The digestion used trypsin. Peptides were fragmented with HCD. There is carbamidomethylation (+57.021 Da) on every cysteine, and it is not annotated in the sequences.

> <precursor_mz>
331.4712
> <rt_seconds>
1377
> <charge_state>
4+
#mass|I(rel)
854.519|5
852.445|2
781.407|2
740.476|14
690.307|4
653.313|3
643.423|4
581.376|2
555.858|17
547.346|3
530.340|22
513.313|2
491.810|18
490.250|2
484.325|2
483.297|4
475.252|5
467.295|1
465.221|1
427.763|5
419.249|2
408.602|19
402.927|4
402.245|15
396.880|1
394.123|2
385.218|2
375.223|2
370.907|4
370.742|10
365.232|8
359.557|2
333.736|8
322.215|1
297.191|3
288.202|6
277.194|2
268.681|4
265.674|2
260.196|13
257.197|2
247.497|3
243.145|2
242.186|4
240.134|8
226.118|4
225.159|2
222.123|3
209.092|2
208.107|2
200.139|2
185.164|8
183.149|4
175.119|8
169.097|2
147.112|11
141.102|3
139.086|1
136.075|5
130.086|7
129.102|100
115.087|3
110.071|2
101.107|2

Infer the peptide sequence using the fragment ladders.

Precursor m/z 331.4712, charge 4+, neutral mass 1321.856 Da.

Reading from the C-terminal end, the y series starts at water plus a proton (19.018):
y1 175.119: +156.101 = R
y2 288.202: +113.083 = L/I
y3 402.245: +114.043 = N
y4 530.340: +128.095 = K
y5 643.423: +113.083 = L/I
y6 740.476: +97.053 = P
y7 854.519: +114.043 = N
From: last y ion; to: whole peptide (MH+); difference: 468.34 = a gap that this step does not resolve

Sequence with mass gaps: (468.34 Da)NPLKNLR. I and L are not distinguished.

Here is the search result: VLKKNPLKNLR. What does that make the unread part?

VLKK accounts for the 468.34 gap (calc. 468.342).
Total: 1321.856 Da calculated, 1321.856 Da from the precursor.

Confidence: 99%
Ions assigned: 101.107 (imm. K), 175.119 (y1), 185.164 (a2), 242.186 (int. LK), 243.145 (int. KN), 247.497 (y6+++), 257.197 (int. KK), 265.674 (y4++), 288.202 (y2), 322.215 (y5++), 370.742 (y6++), 370.907 (y9+++), 385.218 (y3-NH3), 402.245 (y3), 408.602 (y10+++), 419.249 (y7-NH3++), 427.763 (y7++), 483.297 (y8-NH3++), 484.325 (int. LKKN), 491.810 (y8++), 513.313 (y4-NH3), 530.340 (y4), 547.346 (y9-NH3++), 555.858 (y9++), 643.423 (y5), 740.476 (y6), 854.519 (y7)